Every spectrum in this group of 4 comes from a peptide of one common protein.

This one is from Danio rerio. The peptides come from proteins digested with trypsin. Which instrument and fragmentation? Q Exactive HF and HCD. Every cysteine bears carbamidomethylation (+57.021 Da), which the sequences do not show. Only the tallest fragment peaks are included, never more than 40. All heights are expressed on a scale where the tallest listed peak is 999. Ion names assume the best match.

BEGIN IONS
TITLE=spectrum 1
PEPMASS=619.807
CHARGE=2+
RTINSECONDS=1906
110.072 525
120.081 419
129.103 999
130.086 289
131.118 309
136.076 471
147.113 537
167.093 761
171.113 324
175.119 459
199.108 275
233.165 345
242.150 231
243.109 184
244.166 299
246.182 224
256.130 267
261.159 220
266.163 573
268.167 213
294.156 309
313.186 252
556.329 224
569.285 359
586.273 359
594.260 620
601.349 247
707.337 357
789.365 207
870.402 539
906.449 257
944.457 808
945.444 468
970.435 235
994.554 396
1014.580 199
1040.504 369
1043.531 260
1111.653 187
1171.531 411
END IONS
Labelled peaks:
- y1+ +K, 147.113
- y5+, 594.260
- y6+ +L, 707.337
- y7+ +Y, 870.402
- y9+ +GL, 1040.504
- y10++ +P, 569.285
- b2+ +TP, 199.108
- b3+ +G, 256.130
- y1-H2O+, 129.103
- y1-NH3+, 130.086
- b9-H2O+, 945.444
- a2+, 171.113
- int(PGL), 268.167
- imm(Y), 136.076
Possible sequences:
- TPGLYLGTCEK (99%)

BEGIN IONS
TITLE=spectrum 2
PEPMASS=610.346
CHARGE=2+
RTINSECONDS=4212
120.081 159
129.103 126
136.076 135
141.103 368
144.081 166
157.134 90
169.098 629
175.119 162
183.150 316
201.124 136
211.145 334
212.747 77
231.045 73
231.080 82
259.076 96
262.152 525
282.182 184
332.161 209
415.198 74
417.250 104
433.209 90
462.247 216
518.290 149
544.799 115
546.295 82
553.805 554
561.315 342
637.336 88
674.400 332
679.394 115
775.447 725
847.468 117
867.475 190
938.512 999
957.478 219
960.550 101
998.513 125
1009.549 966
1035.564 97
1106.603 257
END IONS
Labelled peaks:
- y1+ +R, 175.119
- y3+ +WT, 462.247
- y4+ +V, 561.315
- y5+ +L, 674.400
- y6+ +T, 775.447
- y7+ +Y, 938.512
- y8+ +A, 1009.549
- y9+ +P, 1106.603
- y9++, 553.805
- b2+ +LP, 211.145
- b3+ +A, 282.182
- b5+ +YT, 546.295
- y9-H2O++, 544.799
- a2+, 183.150
- int(PA-CO), 141.103
- int(PA), 169.098
- int(PAY), 332.161
- int(PAYT), 433.209
- imm(Y), 136.076
Possible sequences:
- LPAYTLVWTR (99%)

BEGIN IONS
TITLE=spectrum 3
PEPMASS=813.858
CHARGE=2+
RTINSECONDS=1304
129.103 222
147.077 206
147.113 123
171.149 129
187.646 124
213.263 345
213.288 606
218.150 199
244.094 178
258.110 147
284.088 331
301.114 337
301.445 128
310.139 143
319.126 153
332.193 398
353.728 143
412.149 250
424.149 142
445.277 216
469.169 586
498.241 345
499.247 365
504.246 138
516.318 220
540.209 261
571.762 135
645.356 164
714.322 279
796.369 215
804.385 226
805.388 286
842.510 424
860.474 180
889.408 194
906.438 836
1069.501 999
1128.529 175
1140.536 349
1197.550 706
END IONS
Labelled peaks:
- y1+ +K, 147.113
- y2+ +A, 218.150
- y3+ +N, 332.193
- y4+ +I, 445.277
- y5+ +A, 516.318
- y6+ +E, 645.356
- y7+ +C, 805.388
- y8+ +T, 906.438
- y9+ +Y, 1069.501
- y10+ +A, 1140.536
- y11+ +G, 1197.550
- y1-H2O+, 129.103
- y8-NH3+, 889.408
- b3-H2O+, 284.088
- b4-H2O+, 412.149
- b5-H2O+, 469.169
- b6-H2O+, 540.209
- int(DQ), 244.094
- int(GDQ), 301.114
Possible sequences:
- EGDQGAYTCEAINAK (99%)

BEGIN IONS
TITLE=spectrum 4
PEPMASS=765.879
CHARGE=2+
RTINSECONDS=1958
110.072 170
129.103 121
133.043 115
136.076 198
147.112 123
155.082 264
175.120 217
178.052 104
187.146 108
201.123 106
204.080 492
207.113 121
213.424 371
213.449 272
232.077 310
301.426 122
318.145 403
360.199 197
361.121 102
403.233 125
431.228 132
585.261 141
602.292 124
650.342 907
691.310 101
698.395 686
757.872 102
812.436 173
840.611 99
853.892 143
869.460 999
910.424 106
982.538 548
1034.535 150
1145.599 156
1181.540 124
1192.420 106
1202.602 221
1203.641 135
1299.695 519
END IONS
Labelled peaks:
- y1+ +R, 175.120
- y3+ +GQ, 360.199
- y6+ +PQL, 698.395
- y7+ +N, 812.436
- y8+ +G, 869.460
- y9+ +I, 982.538
- y10+ +Y, 1145.599
- y12+ +PG, 1299.695
- y12++, 650.342
- b2+ +CA, 232.077
- a1+, 133.043
- a2+, 204.080
- int(PG), 155.082
- int(PGY), 318.145
- int(PGYI), 431.228
- int(PGYIGN), 602.292
- imm(Y), 136.076
Possible sequences:
- CAPGYIGNPQLGQR (99%)

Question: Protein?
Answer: Basement membrane-specific heparan sulfate proteoglycan core protein isoform X1 (hspg2, A0A8M9PWV8).